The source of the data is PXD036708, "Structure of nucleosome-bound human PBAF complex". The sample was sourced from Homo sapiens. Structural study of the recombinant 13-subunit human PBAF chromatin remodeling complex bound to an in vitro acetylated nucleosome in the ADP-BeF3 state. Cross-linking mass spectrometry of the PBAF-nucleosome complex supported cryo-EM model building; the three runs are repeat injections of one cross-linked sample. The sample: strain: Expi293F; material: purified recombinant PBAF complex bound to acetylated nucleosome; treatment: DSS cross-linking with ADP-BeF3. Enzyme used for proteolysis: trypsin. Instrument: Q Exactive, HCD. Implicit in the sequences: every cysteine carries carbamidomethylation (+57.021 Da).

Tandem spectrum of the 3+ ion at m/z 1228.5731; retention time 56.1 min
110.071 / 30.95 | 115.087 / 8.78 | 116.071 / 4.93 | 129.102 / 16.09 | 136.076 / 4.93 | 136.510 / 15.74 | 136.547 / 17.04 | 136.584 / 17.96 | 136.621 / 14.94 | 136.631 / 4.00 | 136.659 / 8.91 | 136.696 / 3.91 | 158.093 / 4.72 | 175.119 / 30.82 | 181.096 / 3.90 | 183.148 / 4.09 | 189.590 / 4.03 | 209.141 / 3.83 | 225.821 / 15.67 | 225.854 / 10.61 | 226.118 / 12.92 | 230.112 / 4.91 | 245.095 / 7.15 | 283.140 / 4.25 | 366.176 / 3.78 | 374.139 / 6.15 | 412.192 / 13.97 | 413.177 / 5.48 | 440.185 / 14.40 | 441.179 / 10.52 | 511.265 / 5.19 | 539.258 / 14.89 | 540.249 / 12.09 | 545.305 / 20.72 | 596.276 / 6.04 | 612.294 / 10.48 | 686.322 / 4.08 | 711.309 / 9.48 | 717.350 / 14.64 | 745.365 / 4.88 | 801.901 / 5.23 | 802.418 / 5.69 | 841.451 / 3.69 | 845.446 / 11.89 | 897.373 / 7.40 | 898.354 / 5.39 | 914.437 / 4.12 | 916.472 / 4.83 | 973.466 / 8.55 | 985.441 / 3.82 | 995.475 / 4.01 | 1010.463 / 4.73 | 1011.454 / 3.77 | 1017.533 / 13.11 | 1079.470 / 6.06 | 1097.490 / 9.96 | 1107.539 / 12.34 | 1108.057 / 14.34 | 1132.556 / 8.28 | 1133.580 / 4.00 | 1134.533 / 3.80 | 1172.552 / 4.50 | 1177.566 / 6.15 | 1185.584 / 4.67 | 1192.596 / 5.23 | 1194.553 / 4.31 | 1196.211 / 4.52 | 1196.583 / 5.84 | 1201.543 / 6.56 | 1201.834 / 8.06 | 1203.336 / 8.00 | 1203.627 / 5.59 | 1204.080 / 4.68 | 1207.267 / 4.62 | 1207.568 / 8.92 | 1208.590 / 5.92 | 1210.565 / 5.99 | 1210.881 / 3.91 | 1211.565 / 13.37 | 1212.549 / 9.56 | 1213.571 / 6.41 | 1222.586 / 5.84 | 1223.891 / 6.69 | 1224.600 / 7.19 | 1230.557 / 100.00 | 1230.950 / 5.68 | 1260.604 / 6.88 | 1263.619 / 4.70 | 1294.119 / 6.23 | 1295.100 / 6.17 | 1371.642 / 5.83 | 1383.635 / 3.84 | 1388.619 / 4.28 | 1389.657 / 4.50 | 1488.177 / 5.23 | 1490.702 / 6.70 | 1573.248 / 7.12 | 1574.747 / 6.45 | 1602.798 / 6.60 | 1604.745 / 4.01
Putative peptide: TSNHVGN[+0.9840]GEISPM[+15.9949]EPQGTLDITQQDTAKGDQLER
P(correct): 98%
Mods: deamidation on N7 and oxidation on M13
Elemental formula: C150H243N45O61S
Theoretical neutral mass: 3682.7017 Da
Bond coverage: 19 of 33
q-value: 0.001
Protein match: AT-rich interactive domain-containing protein 2 (ARID2, Q68CP9)
Taxon: Homo sapiens
Stretches of unproven order: T1-H4, G8-E9, M13-E14, P15-D20, T22-Q23, G29-D30, Q31-E33
Annotation: y1 +R (175.12) | y4 +QLE (545.31) | y6 +GD (717.35) | y7 +K (845.45) | y8 +A (916.47) | y9 +T (1017.53) | y10 +D (1132.56) | y11 +Q (1260.60) | y13 2+ +TQ (745.37) | y14 +I (1602.80) | y14 2+ (801.90) | y20 2+ (1107.54) | y23 2+ +PM[+15.9949]E (1294.12) | y29 2+ (1573.25) | b4 (440.19) | b5 +V (539.26) | b6 +G (596.28) | b7 +N[+0.9840] (711.31) | b9 +GE (897.37) | b10 +I (1010.46) | b11 +S (1097.49) | b12 +P (1194.55) | b23 2+ (1212.55) | y1-NH3 (158.09) | y12-NH3 (1371.64) | y12-NH3 2+ (686.32) | b11-H2O (1079.47) | b11-H2O 2+ (540.25) | a4 (412.19) | a5 (511.27) | precursor-H2O 3+ (1222.59) | internal PQG (283.14) | internal PM[+15.9949]E (374.14) | internal PQGTLD (612.29) | imm. H (110.07)